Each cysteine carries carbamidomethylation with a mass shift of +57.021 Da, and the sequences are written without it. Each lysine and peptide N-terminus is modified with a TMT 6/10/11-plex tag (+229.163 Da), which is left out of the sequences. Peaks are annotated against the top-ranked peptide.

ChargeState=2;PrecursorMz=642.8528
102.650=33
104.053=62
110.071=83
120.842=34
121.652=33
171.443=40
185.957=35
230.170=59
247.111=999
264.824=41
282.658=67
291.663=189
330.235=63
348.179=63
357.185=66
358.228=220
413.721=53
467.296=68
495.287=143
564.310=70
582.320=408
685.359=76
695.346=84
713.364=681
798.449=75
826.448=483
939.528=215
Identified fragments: 247.11 y2, 358.23 b1, 495.29 b2, 582.32 b3, 713.36 b4, 357.19 b4^2, 826.45 b5, 413.72 b5^2, 939.53 b6, 564.31 b3-H2O, 695.35 b4-H2O, 348.18 b4-H2O^2, 330.24 a1, 467.30 a2, 798.45 a5, 104.05 immonium M, 110.07 immonium H, 230.17 whole tag
Putative peptide: QHSMILVPM
How sure: 99%
Molecular formula: C54[13C]4H98N13[15N]O14S2 | Precursor mass error: -1.7 ppm | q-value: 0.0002 | Source protein: Acyl-CoA dehydrogenase family member 11 (ACAD11, Q709F0) | Position in protein: 566-574 | Termini: one end was not made by the enzyme | Residues whose order the peaks leave open: P8-M9

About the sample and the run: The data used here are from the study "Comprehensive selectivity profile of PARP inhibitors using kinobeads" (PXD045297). Sample species: Homo sapiens. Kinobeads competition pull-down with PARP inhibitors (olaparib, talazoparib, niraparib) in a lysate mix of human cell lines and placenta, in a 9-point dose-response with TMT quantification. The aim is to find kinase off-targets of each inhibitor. Experimental condition: material: lysate mix of HEK293, K-562, HepG2 cells and placenta; method: kinobeads pull-down, TMT labelled. Protein cleavage by trypsin.